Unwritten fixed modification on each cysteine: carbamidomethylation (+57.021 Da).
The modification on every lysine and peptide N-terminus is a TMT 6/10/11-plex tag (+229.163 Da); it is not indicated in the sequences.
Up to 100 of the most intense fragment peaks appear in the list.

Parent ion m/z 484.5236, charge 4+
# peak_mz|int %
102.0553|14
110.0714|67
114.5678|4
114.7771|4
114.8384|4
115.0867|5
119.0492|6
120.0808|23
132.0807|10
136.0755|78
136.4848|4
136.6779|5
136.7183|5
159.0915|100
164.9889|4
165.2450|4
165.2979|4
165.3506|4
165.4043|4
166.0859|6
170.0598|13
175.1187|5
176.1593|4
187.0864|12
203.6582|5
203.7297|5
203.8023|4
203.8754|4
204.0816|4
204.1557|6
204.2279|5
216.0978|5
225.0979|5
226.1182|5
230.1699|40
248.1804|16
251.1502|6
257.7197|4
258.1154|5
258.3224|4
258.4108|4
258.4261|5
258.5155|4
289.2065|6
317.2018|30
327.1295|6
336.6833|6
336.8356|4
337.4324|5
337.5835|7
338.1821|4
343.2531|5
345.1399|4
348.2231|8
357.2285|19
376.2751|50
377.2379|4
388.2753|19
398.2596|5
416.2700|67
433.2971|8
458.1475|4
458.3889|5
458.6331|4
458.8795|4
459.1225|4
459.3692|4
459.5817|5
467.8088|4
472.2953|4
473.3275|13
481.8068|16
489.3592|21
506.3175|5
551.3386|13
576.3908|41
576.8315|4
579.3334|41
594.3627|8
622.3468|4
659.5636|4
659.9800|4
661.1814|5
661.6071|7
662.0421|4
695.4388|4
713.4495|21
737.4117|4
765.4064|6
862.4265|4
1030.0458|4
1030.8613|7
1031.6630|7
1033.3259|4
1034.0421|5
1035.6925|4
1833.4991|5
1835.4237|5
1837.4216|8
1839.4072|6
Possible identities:
1) SVYWENTLHSLK: 0.99
Monoisotopic mass: 1934.0667 Da | Bonds covered: 8 of 11 | Protein match: Nuclear pore complex protein Nup107 (Nup107, Q8BH74) | Residues: 295-306 | Protein's organism: Mus musculus | Neutral mass: 1934.065 Da
Labelled peaks: Imm-E at 102.06, Imm-H at 110.07, Imm-Y at 136.08, Imm-W at 159.09, int NT at 216.10, int HS at 225.10, tag ion at 230.17, int LH at 251.15, a1 at 289.21, b1 at 317.20, int ENT-H2O at 327.13, int LHS at 338.18, int ENT at 345.14, y4-H2O++ at 348.22, y4++ at 357.23, y1 at 376.28, a2 at 388.28, b2-H2O at 398.26, b2 at 416.27, y2 at 489.36, a3 at 551.34, y3 at 576.39, y8-H2O++ at 576.83, b3 at 579.33, y4-H2O at 695.44, y4 at 713.45, b4 at 765.41

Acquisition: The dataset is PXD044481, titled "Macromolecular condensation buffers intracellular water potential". organism=Mus musculus. Recorded for this sample: material: primary lung fibroblasts; tmt channels: control, hypoosmotic, hyperosmotic, low temperature, high temperature (duplicates) mixed in one run. enzyme=trypsin. Spectra were acquired by HCD fragmentation; the instrument was Q Exactive.